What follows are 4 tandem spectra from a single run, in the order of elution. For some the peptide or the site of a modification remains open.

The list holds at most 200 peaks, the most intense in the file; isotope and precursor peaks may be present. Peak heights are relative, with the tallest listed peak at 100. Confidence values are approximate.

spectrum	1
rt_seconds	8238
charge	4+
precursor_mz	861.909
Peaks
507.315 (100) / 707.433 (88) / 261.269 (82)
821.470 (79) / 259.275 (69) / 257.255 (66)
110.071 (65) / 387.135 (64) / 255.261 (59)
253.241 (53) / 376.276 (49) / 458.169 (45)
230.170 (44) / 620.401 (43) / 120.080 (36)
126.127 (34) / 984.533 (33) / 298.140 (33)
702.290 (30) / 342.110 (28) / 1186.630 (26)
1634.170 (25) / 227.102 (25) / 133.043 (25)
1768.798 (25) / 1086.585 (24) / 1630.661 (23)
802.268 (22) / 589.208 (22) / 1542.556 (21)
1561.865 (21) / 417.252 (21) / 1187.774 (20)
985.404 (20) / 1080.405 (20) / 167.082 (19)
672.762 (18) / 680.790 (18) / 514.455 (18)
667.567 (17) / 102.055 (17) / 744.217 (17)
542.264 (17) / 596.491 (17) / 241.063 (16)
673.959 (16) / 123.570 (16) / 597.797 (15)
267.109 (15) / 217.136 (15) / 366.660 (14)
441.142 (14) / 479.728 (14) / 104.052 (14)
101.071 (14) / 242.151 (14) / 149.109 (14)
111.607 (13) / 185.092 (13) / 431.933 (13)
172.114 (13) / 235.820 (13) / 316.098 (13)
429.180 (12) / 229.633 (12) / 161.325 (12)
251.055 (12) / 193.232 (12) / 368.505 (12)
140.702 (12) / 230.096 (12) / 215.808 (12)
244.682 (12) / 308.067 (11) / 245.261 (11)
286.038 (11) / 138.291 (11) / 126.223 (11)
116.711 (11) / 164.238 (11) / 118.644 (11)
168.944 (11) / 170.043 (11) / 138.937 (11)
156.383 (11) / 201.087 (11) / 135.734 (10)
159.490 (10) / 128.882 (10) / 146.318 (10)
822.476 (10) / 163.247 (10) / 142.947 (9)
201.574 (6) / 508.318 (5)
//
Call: C(+57.02)PEAMLQPSFLGM(+15.99)ESQGLHETTYNSIMK(+229.16) (55%); C(+57.02)PEAMLQP(+15.99)SFLGMESQGLHETTYNSIMK(+229.16) (30%)
Peak identities (top candidate): 101.071 imm Q, 102.055 imm E, 104.052 imm M, 110.071 imm H, 120.080 imm F, 126.127 reporter, 133.043 a1, 230.096 a2, 230.170 tag ion, 298.140 internal PEA, 376.276 y1, 387.135 b3, 429.180 internal PEAM, 458.169 b4, 507.315 y2, 508.318 y2 iso1, 542.264 internal PEAML, 589.208 b5, 620.401 y3, 702.290 b6, 707.433 y4, 821.470 y5, 822.476 y5 iso1, 984.533 y6, 1186.630 y8

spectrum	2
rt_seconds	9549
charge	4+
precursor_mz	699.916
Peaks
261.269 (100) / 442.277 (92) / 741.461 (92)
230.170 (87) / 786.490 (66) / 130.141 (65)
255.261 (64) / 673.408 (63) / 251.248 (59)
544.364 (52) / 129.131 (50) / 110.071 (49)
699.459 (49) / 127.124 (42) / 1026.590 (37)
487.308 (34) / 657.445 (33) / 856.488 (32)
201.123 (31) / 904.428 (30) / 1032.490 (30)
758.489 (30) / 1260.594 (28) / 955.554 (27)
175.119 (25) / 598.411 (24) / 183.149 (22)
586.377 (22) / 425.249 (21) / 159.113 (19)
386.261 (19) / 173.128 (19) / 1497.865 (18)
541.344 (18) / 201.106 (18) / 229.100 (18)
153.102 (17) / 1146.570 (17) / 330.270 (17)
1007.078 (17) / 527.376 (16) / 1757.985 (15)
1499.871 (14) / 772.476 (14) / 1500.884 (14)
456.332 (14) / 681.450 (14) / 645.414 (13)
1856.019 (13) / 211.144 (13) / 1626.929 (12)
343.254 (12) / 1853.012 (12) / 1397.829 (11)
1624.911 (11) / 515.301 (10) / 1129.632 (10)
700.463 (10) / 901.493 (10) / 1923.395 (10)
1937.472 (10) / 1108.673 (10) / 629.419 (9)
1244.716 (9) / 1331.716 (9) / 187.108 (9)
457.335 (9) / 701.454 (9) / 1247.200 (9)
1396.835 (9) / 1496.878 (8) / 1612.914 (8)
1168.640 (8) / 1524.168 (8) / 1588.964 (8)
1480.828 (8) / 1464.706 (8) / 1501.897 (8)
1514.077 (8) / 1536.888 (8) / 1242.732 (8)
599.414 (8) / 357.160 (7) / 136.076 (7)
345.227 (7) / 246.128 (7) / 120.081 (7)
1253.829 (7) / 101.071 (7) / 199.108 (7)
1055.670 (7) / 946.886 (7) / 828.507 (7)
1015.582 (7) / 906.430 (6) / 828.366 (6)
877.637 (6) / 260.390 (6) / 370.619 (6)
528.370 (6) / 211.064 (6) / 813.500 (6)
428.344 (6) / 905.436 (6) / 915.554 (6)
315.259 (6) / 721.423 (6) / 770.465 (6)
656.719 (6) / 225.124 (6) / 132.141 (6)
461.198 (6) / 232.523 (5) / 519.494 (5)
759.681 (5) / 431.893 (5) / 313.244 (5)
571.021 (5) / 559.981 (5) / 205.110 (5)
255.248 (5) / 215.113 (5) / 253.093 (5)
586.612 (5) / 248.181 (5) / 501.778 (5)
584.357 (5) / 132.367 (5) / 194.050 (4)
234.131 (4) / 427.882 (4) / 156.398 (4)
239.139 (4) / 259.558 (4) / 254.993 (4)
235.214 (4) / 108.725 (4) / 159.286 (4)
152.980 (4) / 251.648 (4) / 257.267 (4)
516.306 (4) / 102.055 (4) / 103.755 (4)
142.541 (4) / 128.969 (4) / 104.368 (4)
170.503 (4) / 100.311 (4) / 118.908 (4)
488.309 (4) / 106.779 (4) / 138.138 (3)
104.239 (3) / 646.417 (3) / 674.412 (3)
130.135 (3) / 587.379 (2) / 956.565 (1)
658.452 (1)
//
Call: ISVK(+229.16)EPMQTGIK(+229.16)AVDSLVPIGR (99%)
PTMs: a TMT 6/10/11-plex tag on K4 and a TMT 6/10/11-plex tag on K12
Explained intensity: 39%
Bonds covered: 11 of 21
Peak identities: 101.071 imm Q, 102.055 imm E, 127.124 reporter, 129.131 reporter, 130.135 reporter, 130.141 reporter, 173.128 a2, 175.119 y1, 201.123 b2, 215.113 y2-NH3, 230.170 tag ion, 345.227 y3, 357.160 internal PMQ, 425.249 y4-NH3, 442.277 y4, 528.370 internal GIK(+229.16), 541.344 y5, 544.364 internal SVK(+229.16), 584.357 internal K(+229.16)EP, 586.377 internal VK(+229.16)E, 587.379 internal VK(+229.16)E iso1, 629.419 internal TGIK(+229.16), 657.445 b4, 658.452 b4 iso1, 673.408 internal SVK(+229.16)E, 674.412 internal SVK(+229.16)E iso1, 741.461 y7, 786.490 b5, 856.488 y8, 955.554 y9, 956.565 y9 iso1, 1026.590 y10

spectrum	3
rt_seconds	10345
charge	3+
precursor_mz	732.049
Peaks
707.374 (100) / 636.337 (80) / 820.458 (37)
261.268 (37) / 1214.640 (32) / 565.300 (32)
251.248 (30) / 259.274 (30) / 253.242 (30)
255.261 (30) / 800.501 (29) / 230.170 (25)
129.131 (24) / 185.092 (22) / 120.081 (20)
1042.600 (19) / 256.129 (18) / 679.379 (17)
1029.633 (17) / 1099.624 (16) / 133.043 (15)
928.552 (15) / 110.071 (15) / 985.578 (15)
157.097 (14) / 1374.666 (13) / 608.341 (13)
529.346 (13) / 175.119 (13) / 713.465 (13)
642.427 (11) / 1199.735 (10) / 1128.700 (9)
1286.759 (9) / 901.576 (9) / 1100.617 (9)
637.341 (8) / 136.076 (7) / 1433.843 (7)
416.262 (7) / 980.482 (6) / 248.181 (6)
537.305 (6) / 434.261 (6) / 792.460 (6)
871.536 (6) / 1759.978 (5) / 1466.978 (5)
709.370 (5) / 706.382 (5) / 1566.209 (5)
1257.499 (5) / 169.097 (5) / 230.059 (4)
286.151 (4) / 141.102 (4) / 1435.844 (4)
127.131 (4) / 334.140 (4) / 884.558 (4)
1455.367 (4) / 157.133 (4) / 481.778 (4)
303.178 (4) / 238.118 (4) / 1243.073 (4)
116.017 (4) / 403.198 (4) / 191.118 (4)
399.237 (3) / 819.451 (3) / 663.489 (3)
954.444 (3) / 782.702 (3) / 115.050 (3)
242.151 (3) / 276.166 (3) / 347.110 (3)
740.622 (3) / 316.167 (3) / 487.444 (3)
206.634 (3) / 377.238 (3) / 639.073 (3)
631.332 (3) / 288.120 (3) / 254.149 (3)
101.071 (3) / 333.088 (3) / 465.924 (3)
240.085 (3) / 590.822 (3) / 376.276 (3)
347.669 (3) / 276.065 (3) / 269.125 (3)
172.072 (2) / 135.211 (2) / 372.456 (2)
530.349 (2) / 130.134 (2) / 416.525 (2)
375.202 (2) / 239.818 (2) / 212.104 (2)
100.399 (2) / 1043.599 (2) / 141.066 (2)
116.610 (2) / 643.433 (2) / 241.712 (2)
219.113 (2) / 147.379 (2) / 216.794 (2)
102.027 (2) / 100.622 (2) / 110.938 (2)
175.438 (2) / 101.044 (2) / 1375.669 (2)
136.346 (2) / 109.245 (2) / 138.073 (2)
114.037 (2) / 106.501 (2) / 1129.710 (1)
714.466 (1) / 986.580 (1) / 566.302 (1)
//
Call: (+229.16)-FGMAAIC(+57.02)N(+0.98)GGGGASAILIQR (90%)
PTMs: a TMT 6/10/11-plex tag on the N-terminus, carbamidomethylation on C7 and deamidation on N8
Explained intensity: 56%
Bonds covered: 19 of 19
Peak identities: 101.071 imm Q, 115.050 internal GG, 120.081 imm F, 127.131 reporter, 129.131 reporter, 130.134 reporter, 133.043 imm C(cam), 172.072 internal GGG, 175.119 y1, 230.170 tag ion, 242.151 internal IQ, 276.065 internal C(+57.02)N(+0.98), 286.151 y2-NH3, 303.178 y2, 333.088 internal C(+57.02)N(+0.98)G, 377.238 b1, 399.237 y3-NH3, 416.262 y3, 434.261 b2, 529.346 y4, 530.349 y4 iso1, 537.305 a3, 565.300 b3, 566.302 b3 iso1, 608.341 a4, 636.337 b4, 637.341 b4 iso1, 642.427 y5, 643.433 y5 iso1, 679.379 a5, 707.374 b5, 713.465 y6, 714.466 y6 iso1, 792.460 a6, 800.501 y7, 820.458 b6, 871.536 y8, 928.552 y9, 980.482 b7, 985.578 y10, 986.580 y10 iso1, 1042.600 y11, 1043.599 y11 iso1, 1099.624 y12, 1214.640 y13, 1374.666 y14, 1375.669 y14 iso1

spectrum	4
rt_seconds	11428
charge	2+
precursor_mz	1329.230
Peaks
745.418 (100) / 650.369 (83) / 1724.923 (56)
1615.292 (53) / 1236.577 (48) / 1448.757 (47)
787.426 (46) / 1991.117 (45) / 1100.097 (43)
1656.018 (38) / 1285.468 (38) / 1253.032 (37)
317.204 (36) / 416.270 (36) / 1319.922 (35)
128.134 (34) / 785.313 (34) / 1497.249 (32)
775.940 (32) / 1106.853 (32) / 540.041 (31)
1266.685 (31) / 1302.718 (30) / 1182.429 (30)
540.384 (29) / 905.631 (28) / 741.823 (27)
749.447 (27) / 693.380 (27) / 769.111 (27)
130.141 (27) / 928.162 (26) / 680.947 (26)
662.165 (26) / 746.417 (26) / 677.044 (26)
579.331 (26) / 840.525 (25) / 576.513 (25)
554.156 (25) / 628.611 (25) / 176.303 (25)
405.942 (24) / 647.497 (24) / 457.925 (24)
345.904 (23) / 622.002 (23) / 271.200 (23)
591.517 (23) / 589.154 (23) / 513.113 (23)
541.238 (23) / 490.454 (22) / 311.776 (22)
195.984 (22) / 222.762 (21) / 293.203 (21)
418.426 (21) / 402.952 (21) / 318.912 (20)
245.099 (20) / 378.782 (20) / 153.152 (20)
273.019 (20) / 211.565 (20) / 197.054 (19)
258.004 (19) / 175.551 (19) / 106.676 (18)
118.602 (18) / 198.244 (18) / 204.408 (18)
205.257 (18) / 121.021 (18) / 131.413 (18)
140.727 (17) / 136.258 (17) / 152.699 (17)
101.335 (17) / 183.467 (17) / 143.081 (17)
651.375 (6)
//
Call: (+229.16)-SVYAHFPINVVLLDN(+0.98)GTAVEIR (65%)
Peak identities: 128.134 reporter, 130.141 reporter, 317.204 b1, 416.270 b2, 579.331 b3, 650.369 b4, 651.375 b4 iso1, 745.418 y7, 746.417 y7 iso1, 787.426 b5

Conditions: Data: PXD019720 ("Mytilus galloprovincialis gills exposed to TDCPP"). Derived from Mytilus galloprovincialis. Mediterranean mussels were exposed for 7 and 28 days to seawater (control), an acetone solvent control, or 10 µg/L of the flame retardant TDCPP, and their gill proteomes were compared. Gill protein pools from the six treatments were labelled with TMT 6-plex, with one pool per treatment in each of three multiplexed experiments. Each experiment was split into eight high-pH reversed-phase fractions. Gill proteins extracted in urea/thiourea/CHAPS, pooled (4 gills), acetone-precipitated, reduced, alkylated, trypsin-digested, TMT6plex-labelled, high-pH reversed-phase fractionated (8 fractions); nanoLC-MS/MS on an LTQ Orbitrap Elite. The sample was digested using trypsin. Analysis was carried out on LTQ Orbitrap Elite.